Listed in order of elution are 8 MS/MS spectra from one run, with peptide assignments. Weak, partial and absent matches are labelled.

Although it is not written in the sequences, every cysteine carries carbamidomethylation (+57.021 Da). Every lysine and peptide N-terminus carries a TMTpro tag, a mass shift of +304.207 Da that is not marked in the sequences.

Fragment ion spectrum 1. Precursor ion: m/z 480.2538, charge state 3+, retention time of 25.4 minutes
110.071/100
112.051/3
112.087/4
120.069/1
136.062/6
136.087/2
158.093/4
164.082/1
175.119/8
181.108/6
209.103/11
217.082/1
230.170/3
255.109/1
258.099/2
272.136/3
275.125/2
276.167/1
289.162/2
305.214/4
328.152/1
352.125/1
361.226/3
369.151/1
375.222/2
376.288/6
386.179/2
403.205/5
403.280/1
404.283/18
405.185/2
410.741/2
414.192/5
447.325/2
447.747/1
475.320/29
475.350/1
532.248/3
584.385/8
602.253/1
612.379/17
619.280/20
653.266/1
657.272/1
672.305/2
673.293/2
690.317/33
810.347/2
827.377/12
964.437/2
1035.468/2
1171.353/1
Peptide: VAHHASENNR
Chance of being right: 0.99
Explained intensity: 90%
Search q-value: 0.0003
Observed mass: 1437.740 Da
Peak annotations:
* 110.071 = imm. H
* 112.087 = imm. R-NH3
* 158.093 = y1-NH3
* 175.119 = y1
* 181.108 = internal-AH-CO
* 209.103 = internal-AH
* 217.082 = internal-SE
* 272.136 = y2-NH3
* 275.125 = internal-HH
* 289.162 = y2
* 305.214 = intact tag
* 375.222 = b4(2+)
* 376.288 = a1
* 386.179 = y3-NH3
* 403.205 = y3
* 404.283 = b1
* 405.185 = y7-H2O(2+)
* 410.741 = b5(2+)
* 414.192 = y7(2+)
* 447.325 = a2
* 475.320 = b2
* 532.248 = y4
* 584.385 = a3
* 602.253 = y5-NH3
* 612.379 = b3
* 619.280 = y5
* 672.305 = y6-H2O
* 673.293 = y6-NH3
* 690.317 = y6
* 810.347 = y7-NH3
* 827.377 = y7
* 964.437 = y8
* 1035.468 = y9

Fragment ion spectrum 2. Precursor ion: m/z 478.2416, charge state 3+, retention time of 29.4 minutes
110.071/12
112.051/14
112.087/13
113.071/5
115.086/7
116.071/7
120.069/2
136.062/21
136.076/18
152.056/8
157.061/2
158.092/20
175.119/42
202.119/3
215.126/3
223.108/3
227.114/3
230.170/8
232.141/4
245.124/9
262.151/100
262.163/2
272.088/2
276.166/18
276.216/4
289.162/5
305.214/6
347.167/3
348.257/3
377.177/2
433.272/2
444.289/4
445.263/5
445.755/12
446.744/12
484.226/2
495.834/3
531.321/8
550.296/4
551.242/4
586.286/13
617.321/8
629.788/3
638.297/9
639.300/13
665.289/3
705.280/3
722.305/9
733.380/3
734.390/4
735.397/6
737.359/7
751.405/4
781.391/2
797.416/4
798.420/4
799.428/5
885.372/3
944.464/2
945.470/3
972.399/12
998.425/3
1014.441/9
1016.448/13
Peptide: RSYGNSSDSR
Chance of being right: 0.99
Explained intensity: 49%
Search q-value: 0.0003
Observed mass: 1431.703 Da
Peak annotations:
* 112.087 = imm. R-NH3
* 136.076 = imm. Y
* 158.092 = y1-NH3
* 175.119 = y1
* 245.124 = y2-NH3
* 262.151 = y2
* 305.214 = intact tag
* 377.177 = y3
* 531.321 = b2-NH3
* 551.242 = y5
* 586.286 = b8(2+)
* 665.289 = y6
* 705.280 = y7-NH3
* 722.305 = y7
* 751.405 = b4-NH3
* 885.372 = y8
* 972.399 = y9

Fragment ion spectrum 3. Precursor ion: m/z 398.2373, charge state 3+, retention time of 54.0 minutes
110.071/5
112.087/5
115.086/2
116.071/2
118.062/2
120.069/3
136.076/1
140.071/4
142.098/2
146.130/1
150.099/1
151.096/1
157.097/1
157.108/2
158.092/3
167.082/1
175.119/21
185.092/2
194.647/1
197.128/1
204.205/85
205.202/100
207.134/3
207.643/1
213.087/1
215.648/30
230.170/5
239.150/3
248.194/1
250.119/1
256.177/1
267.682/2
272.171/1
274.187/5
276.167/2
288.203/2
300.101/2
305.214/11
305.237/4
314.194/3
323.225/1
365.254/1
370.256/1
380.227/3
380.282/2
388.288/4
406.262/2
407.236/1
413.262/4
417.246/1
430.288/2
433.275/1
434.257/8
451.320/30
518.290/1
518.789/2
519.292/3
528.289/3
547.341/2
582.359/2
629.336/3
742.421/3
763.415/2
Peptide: ELTDVRR
Chance of being right: 0.95
Explained intensity: 26%
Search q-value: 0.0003
Observed mass: 1191.690 Da
Peak annotations:
* 112.087 = imm. R-NH3
* 157.108 = y1-H2O
* 158.092 = y1-NH3
* 175.119 = y1
* 207.134 = y3-NH3(2+)
* 215.648 = y3(2+)
* 305.214 = intact tag
* 314.194 = y2-NH3
* 380.227 = y6(2+)
* 406.262 = a1
* 413.262 = y3-NH3
* 430.288 = y3
* 434.257 = b1
* 528.289 = y4-NH3
* 547.341 = b2
* 629.336 = y5-NH3
* 742.421 = y6-NH3
* 763.415 = b4

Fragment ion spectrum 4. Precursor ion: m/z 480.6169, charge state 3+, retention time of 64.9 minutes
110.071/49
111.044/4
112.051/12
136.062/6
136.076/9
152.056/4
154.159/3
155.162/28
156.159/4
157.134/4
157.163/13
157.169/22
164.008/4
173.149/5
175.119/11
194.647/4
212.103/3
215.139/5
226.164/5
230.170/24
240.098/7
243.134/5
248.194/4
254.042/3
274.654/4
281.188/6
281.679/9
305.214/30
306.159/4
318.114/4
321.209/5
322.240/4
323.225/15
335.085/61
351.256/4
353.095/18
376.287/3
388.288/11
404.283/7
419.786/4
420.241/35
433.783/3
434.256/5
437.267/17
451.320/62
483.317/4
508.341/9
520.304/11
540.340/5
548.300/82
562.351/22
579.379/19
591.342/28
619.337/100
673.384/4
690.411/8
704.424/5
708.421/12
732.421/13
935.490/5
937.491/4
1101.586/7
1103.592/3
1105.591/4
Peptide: DQALEQK
Chance of being right: 0.99
Explained intensity: 50%
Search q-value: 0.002
Observed mass: 1438.829 Da
Peak annotations:
* 215.139 = internal-LE-CO
* 226.164 = y1(2+)
* 243.134 = internal-LE
* 281.679 = y2-NH3(2+)
* 305.214 = intact tag
* 420.241 = b1
* 451.320 = y1
* 520.304 = a2
* 548.300 = b2
* 562.351 = y2-NH3
* 579.379 = y2
* 591.342 = a3
* 619.337 = b3
* 690.411 = y3-H2O
* 704.424 = a4
* 708.421 = y3
* 732.421 = b4

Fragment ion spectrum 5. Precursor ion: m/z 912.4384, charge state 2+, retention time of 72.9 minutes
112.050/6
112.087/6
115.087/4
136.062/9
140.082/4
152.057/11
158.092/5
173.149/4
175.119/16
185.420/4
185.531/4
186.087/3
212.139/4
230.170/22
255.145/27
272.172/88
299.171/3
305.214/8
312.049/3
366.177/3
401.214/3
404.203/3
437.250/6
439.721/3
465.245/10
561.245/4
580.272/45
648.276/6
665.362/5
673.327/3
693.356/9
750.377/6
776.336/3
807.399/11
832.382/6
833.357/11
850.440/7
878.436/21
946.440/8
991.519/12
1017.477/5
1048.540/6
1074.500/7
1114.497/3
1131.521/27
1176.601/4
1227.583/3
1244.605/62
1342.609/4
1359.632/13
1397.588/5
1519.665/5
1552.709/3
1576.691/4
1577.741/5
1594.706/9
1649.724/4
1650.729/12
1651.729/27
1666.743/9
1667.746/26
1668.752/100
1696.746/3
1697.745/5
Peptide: CDIGGALGQSCEPR
Chance of being right: 0.99
Explained intensity: 60%
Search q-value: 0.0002
Observed mass: 1822.862 Da
Peak annotations:
* 112.087 = imm. R-NH3
* 158.092 = y1-NH3
* 175.119 = y1
* 186.087 = internal-GQ
* 255.145 = y2-NH3
* 272.172 = y2
* 299.171 = internal-LGQ
* 305.214 = intact tag
* 401.214 = y3
* 437.250 = a1
* 465.245 = b1
* 561.245 = y4
* 580.272 = b2
* 648.276 = y5
* 665.362 = a3
* 693.356 = b3
* 750.377 = b4
* 776.336 = y6
* 807.399 = b5
* 833.357 = y7
* 850.440 = a6
* 878.436 = b6
* 946.440 = y8
* 991.519 = b7
* 1017.477 = y9
* 1048.540 = b8
* 1074.500 = y10
* 1114.497 = y11-NH3
* 1131.521 = y11
* 1176.601 = b9
* 1227.583 = y12-NH3
* 1244.605 = y12
* 1342.609 = y13-NH3
* 1359.632 = y13
* 1552.709 = b12

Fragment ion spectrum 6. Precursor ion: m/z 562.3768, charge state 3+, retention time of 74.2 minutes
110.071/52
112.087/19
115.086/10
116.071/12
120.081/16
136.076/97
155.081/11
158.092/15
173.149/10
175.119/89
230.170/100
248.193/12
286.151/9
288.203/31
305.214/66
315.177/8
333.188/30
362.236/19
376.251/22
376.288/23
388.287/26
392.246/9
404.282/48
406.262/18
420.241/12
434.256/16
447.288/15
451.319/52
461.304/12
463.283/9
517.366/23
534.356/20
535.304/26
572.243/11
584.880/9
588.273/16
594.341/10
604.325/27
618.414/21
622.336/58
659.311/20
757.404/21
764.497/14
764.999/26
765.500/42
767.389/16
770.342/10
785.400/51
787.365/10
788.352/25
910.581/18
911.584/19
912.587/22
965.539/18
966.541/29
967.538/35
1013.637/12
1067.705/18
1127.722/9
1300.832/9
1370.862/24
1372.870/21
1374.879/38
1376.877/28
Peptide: VITPSKK
Chance of being right: 0.90
Explained intensity: 17%
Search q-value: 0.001
Observed mass: 1684.109 Da
Peak annotations:
* 305.214 = intact tag
* 376.288 = a1
* 404.282 = b1
* 451.319 = y1
* 517.366 = b2
* 534.356 = y4(2+)
* 584.880 = y5(2+)
* 618.414 = b3
* 1067.705 = y4

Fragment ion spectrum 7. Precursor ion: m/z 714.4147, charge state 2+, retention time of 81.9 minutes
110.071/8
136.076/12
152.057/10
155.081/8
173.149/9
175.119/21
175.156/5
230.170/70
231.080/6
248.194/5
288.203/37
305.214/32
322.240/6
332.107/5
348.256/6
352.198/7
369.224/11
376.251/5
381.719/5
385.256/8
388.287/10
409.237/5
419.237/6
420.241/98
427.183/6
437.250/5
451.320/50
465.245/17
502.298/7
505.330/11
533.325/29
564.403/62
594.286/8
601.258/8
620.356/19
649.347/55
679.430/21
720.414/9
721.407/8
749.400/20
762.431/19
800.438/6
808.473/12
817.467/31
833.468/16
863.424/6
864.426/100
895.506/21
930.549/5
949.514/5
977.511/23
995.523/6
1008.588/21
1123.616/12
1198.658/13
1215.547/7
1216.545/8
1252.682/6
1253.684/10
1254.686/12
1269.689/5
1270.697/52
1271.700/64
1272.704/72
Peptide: DISEDLK
Chance of being right: 0.70
Other contenders: DISEDIK [0.25]
Mass alone cannot separate the I and L versions.
Observed mass: 1426.815 Da
Peak annotations (best match):
* 305.214 = intact tag
* 332.107 = internal-SED
* 420.241 = b1
* 451.320 = y1
* 505.330 = a2
* 533.325 = b2
* 564.403 = y2
* 620.356 = b3
* 679.430 = y3
* 721.407 = a4
* 749.400 = b4
* 808.473 = y4
* 864.426 = b5
* 895.506 = y5
* 949.514 = a6
* 977.511 = b6
* 1008.588 = y6

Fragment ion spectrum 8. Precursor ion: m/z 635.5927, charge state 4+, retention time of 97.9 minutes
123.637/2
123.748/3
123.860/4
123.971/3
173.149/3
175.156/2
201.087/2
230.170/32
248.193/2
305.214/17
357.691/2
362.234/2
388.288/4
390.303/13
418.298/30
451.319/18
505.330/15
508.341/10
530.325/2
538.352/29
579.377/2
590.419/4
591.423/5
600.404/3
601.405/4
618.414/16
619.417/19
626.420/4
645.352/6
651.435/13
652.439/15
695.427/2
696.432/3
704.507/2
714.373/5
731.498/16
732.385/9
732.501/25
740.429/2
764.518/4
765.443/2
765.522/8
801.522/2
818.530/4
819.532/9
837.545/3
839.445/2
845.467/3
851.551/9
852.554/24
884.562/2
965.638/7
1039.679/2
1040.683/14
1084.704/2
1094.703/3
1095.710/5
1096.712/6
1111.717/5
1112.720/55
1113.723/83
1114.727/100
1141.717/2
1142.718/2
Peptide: GPADSLSTAAGAAELSAEGAGK
Chance of being right: 0.90
Explained intensity: 11%
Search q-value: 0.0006
Observed mass: 2538.342 Da
Peak annotations:
* 305.214 = intact tag
* 362.234 = b1
* 451.319 = y1
* 508.341 = y2
* 530.325 = b3
* 579.377 = y3
* 645.352 = b4
* 714.373 = b5-H2O
* 732.385 = b5
* 765.443 = y5
* 845.467 = b6

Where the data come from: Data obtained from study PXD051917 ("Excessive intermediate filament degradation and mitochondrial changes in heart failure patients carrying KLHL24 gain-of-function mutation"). This sample is of Homo sapiens origin. The enzyme used for digestion was trypsin. The spectra come from Orbitrap Exploris 480, and fragmentation was by HCD.